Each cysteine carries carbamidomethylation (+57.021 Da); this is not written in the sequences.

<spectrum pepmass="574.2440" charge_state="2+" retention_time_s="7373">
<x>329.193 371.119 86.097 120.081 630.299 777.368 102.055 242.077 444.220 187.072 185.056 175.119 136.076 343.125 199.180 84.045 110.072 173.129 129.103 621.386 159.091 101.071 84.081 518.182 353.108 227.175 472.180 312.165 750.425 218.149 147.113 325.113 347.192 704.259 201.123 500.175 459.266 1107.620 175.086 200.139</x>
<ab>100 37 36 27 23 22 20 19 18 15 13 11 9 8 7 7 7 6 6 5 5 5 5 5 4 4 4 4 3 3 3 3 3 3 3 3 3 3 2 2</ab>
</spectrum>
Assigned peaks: 329.193 = y3+; 371.119 = b4+; 120.081 = imm F; 630.299 = y5+; 777.368 = y6+; 102.055 = imm E; 242.077 = b3+; 444.220 = y4+; 187.072 = int GE; 185.056 = b2+; 175.119 = y1+; 343.125 = a4+; 84.045 = imm E-H2O; 159.091 = imm W; 353.108 = b4-H2O+; 312.165 = y3-NH3+; 500.175 = b5-H2O+
Potential peptides:
  SN[-17.0265]GEFWDPGR (confidence 0.75)
Neutral mass: 1146.473 Da

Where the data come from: The origin of the sample is Homo sapiens. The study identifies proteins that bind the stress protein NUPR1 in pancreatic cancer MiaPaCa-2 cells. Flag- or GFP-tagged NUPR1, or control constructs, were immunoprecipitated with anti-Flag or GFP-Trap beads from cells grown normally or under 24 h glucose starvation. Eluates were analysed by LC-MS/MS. Recorded for this sample: strain: MiaPaCa-2; material: cell lysate immunoprecipitate; genotype: Flag-NUPR1 overexpression; treatment: glucose starvation; time: 24 h; extract: anti-Flag immunoprecipitation. Digestion enzyme: trypsin. Instrument = Q Exactive Plus; fragmentation = HCD.